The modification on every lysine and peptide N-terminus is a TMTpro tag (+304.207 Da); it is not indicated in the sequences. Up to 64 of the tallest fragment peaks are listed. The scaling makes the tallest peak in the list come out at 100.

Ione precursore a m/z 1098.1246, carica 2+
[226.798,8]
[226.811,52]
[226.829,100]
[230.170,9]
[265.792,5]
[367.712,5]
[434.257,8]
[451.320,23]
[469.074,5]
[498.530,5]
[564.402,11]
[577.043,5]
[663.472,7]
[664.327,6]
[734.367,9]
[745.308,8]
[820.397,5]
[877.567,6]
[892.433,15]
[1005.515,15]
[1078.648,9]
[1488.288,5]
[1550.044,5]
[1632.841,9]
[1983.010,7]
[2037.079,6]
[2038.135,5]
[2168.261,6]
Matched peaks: b1 at 434.257, y1 at 451.320, y2 at 564.402, y3 at 663.472, b5 at 734.367, y5 at 877.567, b7 at 892.433, b8 at 1005.515
Best match: EGGDASAILAEVDVLK
How sure: near certain, 99%
Mods: only the fixed ones
Chemical formula: C84[13C]14H165N19[15N]4O32
Monoisotopic mass: 2194.2342 Da
Precursor error: +0.2 ppm
Intensity explained: 26%
Cleavages seen: 8 of 15
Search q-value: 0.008
Source protein: Serine--tRNA ligase (serS, Q6MRK1)
Precursor neutral mass: 2194.235 Da
Order not fixed by the main ion series: G2-A5, S6-A7, L9-E11, V12-D13

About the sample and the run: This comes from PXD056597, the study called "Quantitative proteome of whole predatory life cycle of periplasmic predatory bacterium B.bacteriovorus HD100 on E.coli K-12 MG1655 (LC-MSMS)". The sample analysed here came from Bdellovibrio bacteriovorus HD100. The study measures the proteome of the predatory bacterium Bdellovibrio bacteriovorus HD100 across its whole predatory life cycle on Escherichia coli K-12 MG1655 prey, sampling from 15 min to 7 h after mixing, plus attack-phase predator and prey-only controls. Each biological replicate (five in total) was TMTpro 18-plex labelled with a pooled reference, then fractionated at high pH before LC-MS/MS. The proteins had been digested by trypsin. For these measurements the instrument was Orbitrap Fusion Lumos.